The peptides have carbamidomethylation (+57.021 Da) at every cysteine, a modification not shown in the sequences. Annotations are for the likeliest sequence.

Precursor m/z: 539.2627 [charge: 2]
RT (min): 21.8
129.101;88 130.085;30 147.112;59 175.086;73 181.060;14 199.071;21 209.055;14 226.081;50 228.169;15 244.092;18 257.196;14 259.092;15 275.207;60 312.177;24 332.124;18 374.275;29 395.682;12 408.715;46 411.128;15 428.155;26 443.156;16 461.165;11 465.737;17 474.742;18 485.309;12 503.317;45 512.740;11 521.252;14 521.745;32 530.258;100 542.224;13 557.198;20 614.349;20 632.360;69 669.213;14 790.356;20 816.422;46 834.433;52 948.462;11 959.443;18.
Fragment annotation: 147.112 y1 +K, 275.207 y2 +K, 374.275 y3 +V, 503.317 y4 +E, 632.360 y5 +E, 834.433 y6 +W[+15.9949], 474.742 y7++ +N, 244.092 b2 +EN, 129.101 y1-H2O, 130.085 y1-NH3, 257.196 y2-H2O, 485.309 y4-H2O, 614.349 y5-H2O, 816.422 y6-H2O, 408.715 y6-H2O++, 465.737 y7-H2O++, 226.081 b2-H2O, 428.155 b3-H2O, 557.198 b4-H2O, 530.258 p-H2O++, 228.169 int. VK, 259.092 int. EE, 332.124 int. W[+15.9949]E, 443.156 int. W[+15.9949]EE-H2O, 461.165 int. W[+15.9949]EE
Potential peptides:
#1 ENW[+15.9949]EEVKK - 90%
Molecular formula: C47H72N12O17
Precursor mass error: -2.8 ppm
Bonds covered: 7 of 7
Protein: Retinoid isomerohydrolase (RPE65, Q16518)
Species: Homo sapiens
Measured neutral mass: 1076.511 Da
Stretches of unproven order: none

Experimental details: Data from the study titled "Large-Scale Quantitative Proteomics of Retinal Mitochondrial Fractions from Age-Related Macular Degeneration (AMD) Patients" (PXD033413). The sample material stems from Homo sapiens. The sample: material: retinal pigment epithelium, organelle-enriched fraction; clinical group: early AMD (Minnesota Grading System stage 2). The protease here was trypsin. Data were collected on Orbitrap Fusion Lumos.